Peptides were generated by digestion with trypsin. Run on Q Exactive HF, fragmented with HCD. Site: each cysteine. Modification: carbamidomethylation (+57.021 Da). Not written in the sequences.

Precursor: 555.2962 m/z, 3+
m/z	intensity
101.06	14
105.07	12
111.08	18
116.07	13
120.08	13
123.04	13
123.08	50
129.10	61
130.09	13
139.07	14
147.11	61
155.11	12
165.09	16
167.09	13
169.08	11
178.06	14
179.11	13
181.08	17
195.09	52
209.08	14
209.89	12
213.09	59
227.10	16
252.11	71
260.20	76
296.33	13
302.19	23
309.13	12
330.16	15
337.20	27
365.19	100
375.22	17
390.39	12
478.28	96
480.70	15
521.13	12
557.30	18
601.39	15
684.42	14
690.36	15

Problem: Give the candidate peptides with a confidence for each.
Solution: GHGLIPDPEM(+15.99)LLDLK
Conf.: high, 99%

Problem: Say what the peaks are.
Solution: 147.11 y1 | 260.20 y2 | 375.22 y3 | 601.39 y5 | 195.09 b2 | 252.11 b3 | 365.19 b4 | 478.28 b5 | 690.36 b7 | 129.10 y1-H2O | 130.09 y1-NH3 | 167.09 a2 | 337.20 a4 | 213.09 int. PD | 227.10 int. PE

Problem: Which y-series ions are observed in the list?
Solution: y1, y2, y3 and y5.

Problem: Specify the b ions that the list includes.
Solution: b2, b3, b4, b5 and b7.

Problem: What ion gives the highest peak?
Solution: At m/z 365.19 the ion is b4, which denotes the first 4 residues (GHGL), charge 1+.